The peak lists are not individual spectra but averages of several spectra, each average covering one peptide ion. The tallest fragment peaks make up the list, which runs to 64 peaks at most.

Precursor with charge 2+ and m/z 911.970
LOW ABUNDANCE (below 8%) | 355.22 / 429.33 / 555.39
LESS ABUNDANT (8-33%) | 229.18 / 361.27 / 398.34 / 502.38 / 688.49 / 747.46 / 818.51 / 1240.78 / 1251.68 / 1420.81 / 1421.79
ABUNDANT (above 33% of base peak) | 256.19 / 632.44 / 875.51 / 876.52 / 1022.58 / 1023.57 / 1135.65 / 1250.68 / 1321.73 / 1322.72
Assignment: LAAFVADLFGADSLDAAR (99%)
Modified residues: none
Theoretical neutral mass: 1821.9261 Da
Backbone bonds with an ion: 10 of 17
Order taken from the database: L1-A3, S13-R18
Peak assignments: 229.18: y2-NH3+ | 256.19: b3+ | 429.33: y9-H2O++ | 502.38: b5+ | 555.39: b6-H2O+ | 632.44: y6+ | 688.49: b7+ | 747.46: y7+ | 818.51: y8+ | 875.51: y9+ | 876.52: y9+ M+1 | 1022.58: y10+ | 1023.57: y10+ M+1 | 1135.65: y11+ | 1250.68: y12+ | 1251.68: y12+ M+1 | 1321.73: y13+ | 1322.72: y13+ M+1 | 1420.81: y14+ | 1421.79: y14+ M+1

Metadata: Biological source: Zea mays. MS/MS fragmentation: HCD. MS2 resolution: low (0.5 m/z tolerance).